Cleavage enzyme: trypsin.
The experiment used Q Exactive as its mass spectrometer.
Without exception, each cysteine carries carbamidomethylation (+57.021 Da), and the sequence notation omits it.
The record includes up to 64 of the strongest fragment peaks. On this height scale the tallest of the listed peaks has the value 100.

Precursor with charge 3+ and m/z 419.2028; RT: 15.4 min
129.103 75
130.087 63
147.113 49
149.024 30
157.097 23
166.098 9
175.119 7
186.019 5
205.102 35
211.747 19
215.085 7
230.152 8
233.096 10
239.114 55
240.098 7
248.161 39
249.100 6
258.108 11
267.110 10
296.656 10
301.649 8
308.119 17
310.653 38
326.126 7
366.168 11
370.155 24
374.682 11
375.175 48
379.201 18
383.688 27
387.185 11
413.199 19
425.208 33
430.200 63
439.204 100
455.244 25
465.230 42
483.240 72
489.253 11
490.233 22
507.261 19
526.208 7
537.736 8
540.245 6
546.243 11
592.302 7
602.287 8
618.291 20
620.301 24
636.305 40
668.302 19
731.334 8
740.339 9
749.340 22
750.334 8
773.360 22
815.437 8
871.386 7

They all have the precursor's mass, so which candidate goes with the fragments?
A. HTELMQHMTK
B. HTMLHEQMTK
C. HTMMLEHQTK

HTMLHEQMTK, listed as B.

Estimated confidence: 99%
Assigned peaks: 147.11 is y1+ +K; 248.16 is y2+ +T; 379.20 is y3+ +M; 507.26 is y4+ +Q; 636.31 is y5+ +E; 773.36 is y6+ +H; 387.19 is y6++; 239.11 is b2+ +HT; 370.16 is b3+ +M; 483.24 is b4+ +L; 620.30 is b5+ +H; 310.65 is b5++; 749.34 is b6+ +E; 375.18 is b6++; 439.20 is b7++ +Q; 129.10 is y1-H2O+; 130.09 is y1-NH3+; 230.15 is y2-H2O+; 489.25 is y4-H2O+; 490.23 is y4-NH3+; 618.29 is y5-H2O+; 465.23 is b4-H2O+; 602.29 is b5-H2O+; 301.65 is b5-H2O++; 731.33 is b6-H2O+; 366.17 is b6-H2O++; 430.20 is b7-H2O++; 546.24 is b9-H2O++; 455.24 is a4+; 592.30 is a5+; 413.20 is precursor-H2O+++; 205.10 is internal TM-CO; 215.09 is internal TM-H2O; 233.10 is internal TM; 240.10 is internal EQ-H2O; 249.10 is internal HE-H2O; 258.11 is internal EQ; 267.11 is internal HE; 526.21 is internal HEQM